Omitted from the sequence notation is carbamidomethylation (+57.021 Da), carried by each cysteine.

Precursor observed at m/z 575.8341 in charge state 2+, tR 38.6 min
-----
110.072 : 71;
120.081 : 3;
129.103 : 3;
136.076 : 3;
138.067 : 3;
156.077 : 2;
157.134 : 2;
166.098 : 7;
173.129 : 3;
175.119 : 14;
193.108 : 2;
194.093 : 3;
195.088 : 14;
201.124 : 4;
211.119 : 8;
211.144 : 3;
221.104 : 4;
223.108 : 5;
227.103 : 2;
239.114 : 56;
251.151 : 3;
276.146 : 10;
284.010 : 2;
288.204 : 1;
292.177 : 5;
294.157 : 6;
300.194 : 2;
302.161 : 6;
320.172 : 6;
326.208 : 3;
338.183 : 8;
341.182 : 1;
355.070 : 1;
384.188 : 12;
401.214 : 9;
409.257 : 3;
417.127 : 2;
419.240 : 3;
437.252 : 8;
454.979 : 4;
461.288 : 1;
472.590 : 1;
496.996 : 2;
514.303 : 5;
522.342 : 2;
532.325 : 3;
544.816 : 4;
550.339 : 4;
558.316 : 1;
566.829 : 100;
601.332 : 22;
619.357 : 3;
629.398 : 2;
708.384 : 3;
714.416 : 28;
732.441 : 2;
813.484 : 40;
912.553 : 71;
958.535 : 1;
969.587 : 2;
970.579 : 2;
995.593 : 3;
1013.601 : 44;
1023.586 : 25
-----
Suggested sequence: HTVVLSLPER
Confidence: 0.99
PTMs: none; Formula: C51H87N15O15; Monoisotopic mass: 1149.6506 Da; Error: +2.6 ppm; Bond coverage: 8 of 9; Organism: Homo sapiens; Neutral mass: 1149.654 Da; Stretches of unproven order: P8-E9
Fragment assignments: 566.829 precursor-H2O++, 110.072 H immonium, 912.553 y8, 239.114 b2, 1013.601 y9, 813.484 y7, 714.416 y6, 601.332 y5, 175.119 y1, 384.188 y3-NH3, 401.214 y3, 437.252 b4, 211.119 a2, 338.183 b3, 320.172 b3-H2O, 514.303 y4, 221.104 b2-H2O, 201.124 internal-TV, 550.339 b5, 419.240 b4-H2O, 173.129 internal-TV-CO, 211.144 internal-LP, 532.325 b5-H2O, 995.593 y9-H2O, 409.257 a4, 619.357 b6-H2O, 732.441 b7-H2O, 227.103 internal-PE, 522.342 a5, 300.194 internal-TVV, 958.535 b9-H2O

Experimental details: Source species: Homo sapiens. Fragmentation was carried out by HCD.